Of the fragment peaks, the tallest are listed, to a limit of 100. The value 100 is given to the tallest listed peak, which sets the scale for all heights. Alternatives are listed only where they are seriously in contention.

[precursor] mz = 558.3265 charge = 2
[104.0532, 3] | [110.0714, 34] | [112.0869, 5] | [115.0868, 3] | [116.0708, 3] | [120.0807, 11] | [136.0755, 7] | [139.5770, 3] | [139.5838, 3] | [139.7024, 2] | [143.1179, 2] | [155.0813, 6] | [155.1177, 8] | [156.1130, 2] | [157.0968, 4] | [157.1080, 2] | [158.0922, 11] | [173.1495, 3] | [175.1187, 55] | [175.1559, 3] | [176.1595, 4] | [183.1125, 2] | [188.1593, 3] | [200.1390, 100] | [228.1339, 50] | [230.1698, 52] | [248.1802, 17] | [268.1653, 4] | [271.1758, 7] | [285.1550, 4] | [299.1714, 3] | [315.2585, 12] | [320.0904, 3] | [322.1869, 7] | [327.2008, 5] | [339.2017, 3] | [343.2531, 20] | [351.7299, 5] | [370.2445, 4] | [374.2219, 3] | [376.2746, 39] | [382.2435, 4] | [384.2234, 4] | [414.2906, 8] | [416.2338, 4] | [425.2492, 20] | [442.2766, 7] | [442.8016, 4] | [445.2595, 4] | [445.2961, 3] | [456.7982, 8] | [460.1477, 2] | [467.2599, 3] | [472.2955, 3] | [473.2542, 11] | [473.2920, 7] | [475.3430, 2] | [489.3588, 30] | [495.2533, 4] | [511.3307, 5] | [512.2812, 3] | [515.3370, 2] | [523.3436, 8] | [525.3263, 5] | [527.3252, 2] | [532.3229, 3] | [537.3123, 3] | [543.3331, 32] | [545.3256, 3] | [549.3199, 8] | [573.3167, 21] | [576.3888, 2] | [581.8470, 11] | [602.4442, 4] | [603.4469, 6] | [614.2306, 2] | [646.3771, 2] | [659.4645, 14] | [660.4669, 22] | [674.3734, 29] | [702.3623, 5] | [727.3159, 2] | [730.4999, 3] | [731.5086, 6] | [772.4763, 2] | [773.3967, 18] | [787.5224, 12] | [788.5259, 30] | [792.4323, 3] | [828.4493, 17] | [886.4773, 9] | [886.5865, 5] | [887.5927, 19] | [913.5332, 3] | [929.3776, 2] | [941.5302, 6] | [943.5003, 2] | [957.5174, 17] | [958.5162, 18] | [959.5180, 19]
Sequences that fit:
1. [TMT6plex]-LAEMPGLR	99%
Theoretical neutral mass: 1114.6372 Da; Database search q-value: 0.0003; Precursor neutral mass: 1114.638 Da; Order not fixed by the main ion series: P5-G6
Peak annotations: 175.1187 y1; 442.2766 y4; 573.3167 y5; 702.3623 y6; 773.3967 y7; 343.2531 b1; 414.2906 b2; 543.3331 b3; 674.3734 b4; 828.4493 b6; 941.5302 b7; 157.1080 y1-H2O; 158.0922 y1-NH3; 271.1758 y2-NH3; 425.2492 y4-NH3; 525.3263 b3-H2O; 315.2585 a1; 515.3370 a3; 646.3771 a4; 913.5332 a7; 549.3199 parent-H2O²⁺; 268.1653 internal-PGL; 104.0532 immonium M; 112.0869 immonium R-NH3; 230.1698 cleaved tag

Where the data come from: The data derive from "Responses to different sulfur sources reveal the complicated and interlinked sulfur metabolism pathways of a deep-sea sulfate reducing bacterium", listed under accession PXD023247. Organism of origin: Oceanidesulfovibrio marinus. Experimental condition: run type: fraction series; strain: CS1; material: cells. The protein sample was treated with trypsin for digestion. Acquisition details: instrument Q Exactive Plus, fragmentation HCD.